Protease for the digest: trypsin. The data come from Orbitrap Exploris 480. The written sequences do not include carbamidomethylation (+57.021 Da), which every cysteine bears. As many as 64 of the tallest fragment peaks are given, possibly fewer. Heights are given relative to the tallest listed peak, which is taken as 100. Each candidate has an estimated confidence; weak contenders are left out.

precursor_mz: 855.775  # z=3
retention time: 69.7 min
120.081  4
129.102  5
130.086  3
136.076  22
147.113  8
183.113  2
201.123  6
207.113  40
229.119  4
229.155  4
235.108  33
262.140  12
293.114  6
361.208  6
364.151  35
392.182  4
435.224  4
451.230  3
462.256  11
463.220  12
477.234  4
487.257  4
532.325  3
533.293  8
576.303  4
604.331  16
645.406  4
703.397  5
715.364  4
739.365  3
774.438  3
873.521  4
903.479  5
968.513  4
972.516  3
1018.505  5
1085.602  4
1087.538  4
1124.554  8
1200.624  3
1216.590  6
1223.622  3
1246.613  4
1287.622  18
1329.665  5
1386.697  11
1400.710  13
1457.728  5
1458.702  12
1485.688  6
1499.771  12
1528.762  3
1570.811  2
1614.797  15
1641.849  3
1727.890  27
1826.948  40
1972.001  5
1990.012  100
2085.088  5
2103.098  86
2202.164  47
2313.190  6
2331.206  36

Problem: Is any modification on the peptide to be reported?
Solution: No modifications to list.

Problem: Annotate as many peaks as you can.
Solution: 147.113 y1 +K, 262.140 y2 +D, 361.208 y3 +V, 462.256 y4 +T, 533.293 y5 +A, 604.331 y6 +A, 703.397 y7 +V, 774.438 y8 +A, 903.479 y9 +E, 1018.505 y10 +D, 1246.613 y12 +LD, 1458.702 y14 +PD, 1614.797 y15 +R, 1727.890 y16 +I, 1826.948 y17 +V, 1990.012 y18 +Y, 2103.098 y19 +L, 2202.164 y20 +V, 2331.206 y21 +E, 235.108 b2 +AY, 364.151 b3 +E, 463.220 b4 +V, 576.303 b5 +L, 739.365 b6 +Y, 129.102 y1-H2O, 130.086 y1-NH3, 1972.001 y18-H2O, 2085.088 y19-H2O, 2313.190 y21-H2O, 207.113 a2, 435.224 a4, 183.113 int TV-H2O, 201.123 int TV, 229.119 int EV, 293.114 int YE, 392.182 int YEV, 532.325 int YVIR, 136.076 Y immonium

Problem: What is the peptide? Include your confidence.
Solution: AYEVLYVIRPDLDDEAVAATVDK 0.99

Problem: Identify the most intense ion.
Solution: Peak m/z 1990.012 -> y18: the last 18 residues (YVIRPDLDDEAVAATVDK), charge 1+.

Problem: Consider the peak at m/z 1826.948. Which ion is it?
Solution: m/z 1826.948: y17, the last 17 residues (VIRPDLDDEAVAATVDK), charge 1+.